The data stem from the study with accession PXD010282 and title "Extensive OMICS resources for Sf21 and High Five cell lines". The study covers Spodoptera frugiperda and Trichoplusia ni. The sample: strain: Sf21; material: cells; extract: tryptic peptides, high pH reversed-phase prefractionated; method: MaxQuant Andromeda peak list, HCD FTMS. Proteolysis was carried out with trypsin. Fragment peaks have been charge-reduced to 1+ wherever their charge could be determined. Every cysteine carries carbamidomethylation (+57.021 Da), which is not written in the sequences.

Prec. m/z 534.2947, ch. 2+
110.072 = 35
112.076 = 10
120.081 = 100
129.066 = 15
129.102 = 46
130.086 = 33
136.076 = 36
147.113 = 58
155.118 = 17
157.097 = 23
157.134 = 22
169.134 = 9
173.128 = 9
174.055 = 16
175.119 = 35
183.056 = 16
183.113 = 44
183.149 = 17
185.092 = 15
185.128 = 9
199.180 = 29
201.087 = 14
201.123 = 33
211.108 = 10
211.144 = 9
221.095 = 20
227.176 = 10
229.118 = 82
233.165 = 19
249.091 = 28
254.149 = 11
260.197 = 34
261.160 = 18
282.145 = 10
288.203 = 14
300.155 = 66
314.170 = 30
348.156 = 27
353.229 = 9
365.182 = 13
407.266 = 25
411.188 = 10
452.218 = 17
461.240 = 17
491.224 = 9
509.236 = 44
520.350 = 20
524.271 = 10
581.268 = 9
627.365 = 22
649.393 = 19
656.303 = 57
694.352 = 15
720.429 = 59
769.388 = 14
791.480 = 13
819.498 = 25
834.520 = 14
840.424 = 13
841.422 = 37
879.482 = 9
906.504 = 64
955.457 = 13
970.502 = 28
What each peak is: 147.113 -> y1 +K; 260.197 -> y2 +L; 407.266 -> y3 +F; 520.350 -> y4 +L; 649.393 -> y5 +E; 720.429 -> y6 +A; 819.498 -> y7 +V; 249.091 -> b2 +M[+15.9949]T; 348.156 -> b3 +V; 129.102 -> y1-H2O; 130.086 -> y1-NH3; 185.092 -> b2-CH4SO; 221.095 -> a2; 282.145 -> internal-VAE-H2O; 300.155 -> internal-VAE; 314.170 -> internal-AEL; 461.240 -> internal-AELF; 120.081 -> immonium F
Hits:
1. M[+15.9949]TVAELFLK, probability 99%
Modified residues: oxidation on M1; Formula: C49H82N10O14S; Calculated mass: 1066.5733 Da; Explained intensity: 39%; Bonds covered: 7 of 8; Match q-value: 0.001; Observed mass: 1066.575 Da; Order not fixed by the main ion series: M1-T2